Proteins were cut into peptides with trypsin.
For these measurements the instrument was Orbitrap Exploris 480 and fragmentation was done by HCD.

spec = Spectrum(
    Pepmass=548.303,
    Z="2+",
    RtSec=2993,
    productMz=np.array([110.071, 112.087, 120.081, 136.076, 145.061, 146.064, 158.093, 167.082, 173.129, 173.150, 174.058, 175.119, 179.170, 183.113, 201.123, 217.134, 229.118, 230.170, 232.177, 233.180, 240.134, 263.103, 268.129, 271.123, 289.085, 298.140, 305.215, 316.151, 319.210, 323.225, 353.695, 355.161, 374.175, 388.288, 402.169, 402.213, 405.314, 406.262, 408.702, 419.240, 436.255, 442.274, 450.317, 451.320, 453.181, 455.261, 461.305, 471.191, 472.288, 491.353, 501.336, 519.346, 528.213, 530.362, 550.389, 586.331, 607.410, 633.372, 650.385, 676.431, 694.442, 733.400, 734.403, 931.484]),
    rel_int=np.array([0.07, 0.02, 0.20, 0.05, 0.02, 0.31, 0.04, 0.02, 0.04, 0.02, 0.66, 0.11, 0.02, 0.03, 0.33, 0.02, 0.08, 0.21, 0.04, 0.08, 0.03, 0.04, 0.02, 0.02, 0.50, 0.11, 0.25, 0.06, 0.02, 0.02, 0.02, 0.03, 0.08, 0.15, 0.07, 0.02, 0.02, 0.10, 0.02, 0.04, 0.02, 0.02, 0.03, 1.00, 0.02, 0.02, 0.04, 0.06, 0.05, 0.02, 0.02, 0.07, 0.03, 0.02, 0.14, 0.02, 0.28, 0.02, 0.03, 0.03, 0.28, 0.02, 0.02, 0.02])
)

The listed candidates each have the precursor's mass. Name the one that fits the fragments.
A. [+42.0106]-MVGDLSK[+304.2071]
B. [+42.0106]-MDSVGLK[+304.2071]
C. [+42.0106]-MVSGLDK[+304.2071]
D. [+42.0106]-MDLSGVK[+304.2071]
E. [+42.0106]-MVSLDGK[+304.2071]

Candidate D, [+42.0106]-MDLSGVK[+304.2071]. Matched b and y ions stand at 2 for A, 3 for B, 2 for C, 7 for D and 2 for E.

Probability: 0.98
Peak identities:
y1: 451.32
b1: 174.06
b2: 289.09
internal LS: 201.12
a1: 146.06
y4: 694.44
y3: 607.41
tag ion: 305.22
y2: 550.39
internal DLS-H2O: 298.14
a3: 374.18
internal DL: 229.12
b3: 402.17
internal DLS: 316.15
b4-H2O: 471.19
internal LS-CO: 173.13
internal LS-H2O: 183.11
b5-H2O: 528.21
y4-H2O: 676.43
internal SG: 145.06